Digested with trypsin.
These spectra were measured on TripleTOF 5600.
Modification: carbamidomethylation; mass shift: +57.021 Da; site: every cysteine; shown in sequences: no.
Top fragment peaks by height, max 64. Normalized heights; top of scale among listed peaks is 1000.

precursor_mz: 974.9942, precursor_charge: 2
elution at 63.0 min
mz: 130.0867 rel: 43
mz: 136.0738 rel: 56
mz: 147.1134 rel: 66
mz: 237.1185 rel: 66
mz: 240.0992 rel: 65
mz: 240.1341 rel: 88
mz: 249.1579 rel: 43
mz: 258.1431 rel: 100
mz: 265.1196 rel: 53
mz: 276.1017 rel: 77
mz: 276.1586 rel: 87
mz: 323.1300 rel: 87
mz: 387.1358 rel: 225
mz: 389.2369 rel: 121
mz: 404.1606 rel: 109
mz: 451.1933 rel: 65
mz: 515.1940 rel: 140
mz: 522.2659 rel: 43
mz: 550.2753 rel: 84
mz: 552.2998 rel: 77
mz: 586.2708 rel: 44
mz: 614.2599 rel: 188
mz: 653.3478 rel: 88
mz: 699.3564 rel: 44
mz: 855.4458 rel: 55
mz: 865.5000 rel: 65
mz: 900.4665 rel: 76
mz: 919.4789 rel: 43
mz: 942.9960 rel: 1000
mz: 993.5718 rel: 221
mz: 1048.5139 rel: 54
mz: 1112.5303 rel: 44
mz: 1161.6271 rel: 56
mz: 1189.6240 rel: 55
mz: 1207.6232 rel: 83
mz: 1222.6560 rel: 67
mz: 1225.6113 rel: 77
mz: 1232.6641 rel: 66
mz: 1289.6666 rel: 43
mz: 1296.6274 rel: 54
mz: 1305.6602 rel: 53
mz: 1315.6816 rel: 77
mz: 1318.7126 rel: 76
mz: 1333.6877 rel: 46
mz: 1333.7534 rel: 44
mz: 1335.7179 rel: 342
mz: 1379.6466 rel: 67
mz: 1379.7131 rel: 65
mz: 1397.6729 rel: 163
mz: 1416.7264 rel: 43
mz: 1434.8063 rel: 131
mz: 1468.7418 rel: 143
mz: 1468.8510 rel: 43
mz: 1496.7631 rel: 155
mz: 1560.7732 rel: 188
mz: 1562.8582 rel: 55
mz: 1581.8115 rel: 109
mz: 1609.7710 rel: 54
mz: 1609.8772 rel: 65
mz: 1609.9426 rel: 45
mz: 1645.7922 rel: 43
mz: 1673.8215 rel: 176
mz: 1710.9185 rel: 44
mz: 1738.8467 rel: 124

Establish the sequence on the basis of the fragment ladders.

With a charge of 2+, the precursor at m/z 974.9942 amounts to 1947.974 Da as a neutral molecule.

y series | from C-terminus | start H2O + H+ (19.018):
y1 147.1134: +128.0956 = K
y2 276.1586: +129.0452 = E
y3 389.2369: +113.0783 = L/I
y4 552.2998: +163.0629 = Y
y5 653.3478: +101.0480 = T
y? 993.5718: +340.2240 = a stretch of undetermined residues
y? 1222.6560: +229.0842 = a gap that could be D + N
y? 1434.8063: +212.1503 = a gap that could be L/I + V
y? 1562.8582: +128.0519 = Q
Whole peptide (MH+) minus the last y ion: 386.12 = a stretch of undetermined residues

With a proton (1.007) as the starting point, the b ladder from the N-terminus reads:
b? 240.0992: +239.0919 = a stretch of undetermined residues
b? 387.1358: +147.0366 = M(+15.99)
b? 515.1940: +128.0582 = Q
b? 614.2599: +99.0659 = V
b? 1112.5303: +498.2704 = a stretch of undetermined residues
b? 1225.6113: +113.0810 = L/I
b? 1560.7732: +335.1619 = a stretch of undetermined residues
Step from the final b ion to the whole peptide (MH+ - H2O): 370.20 = a stretch of undetermined residues

The complement of y 1222.6560 lies 113.07 from b 614.2599: L/I
The complement of y 993.5718 lies 156.11 from b 1112.5303: R
The complement of y 653.3478 lies 71.03 from b 1225.6113: A

From these steps alone: {239.0919}M(+15.99)QVL{229.0842}RLATYLEK. Any L could be I.

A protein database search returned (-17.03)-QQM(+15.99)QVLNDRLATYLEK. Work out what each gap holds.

239.0919 Da is (-17.03)-QQ, whose residues add up to 239.091.
229.0842 Da is ND, whose residues add up to 229.070.
Peptide mass: 1947.972 Da (calculated).

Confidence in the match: 99%
Interpreted peaks:
y1-NH3	130.09
imm(Y)	136.07
y1	147.11
b2	240.10
y2-H2O	258.14
internal TY	265.12
internal QM(+15.99)	276.10
y2	276.16
b3	387.14
y3	389.24
internal QM(+15.99)Q	404.16
b4-CH4SO	451.19
b4	515.19
y4	552.30
a5	586.27
b5	614.26
y5	653.35
b12^2	699.36
y14^2	855.45
y15^2	919.48
prec-CH4SO^2	943.00
y8	993.57
b9-CH4SO	1048.51
b9	1112.53
y10	1222.66
b10	1225.61
b11	1296.63
y11-NH3	1318.71
b12-CH4SO	1333.69
y11	1335.72
b12-H2O	1379.65
b12	1397.67
y12	1434.81
b13-CH4SO	1496.76
b13	1560.77
y13	1562.86
b14	1673.82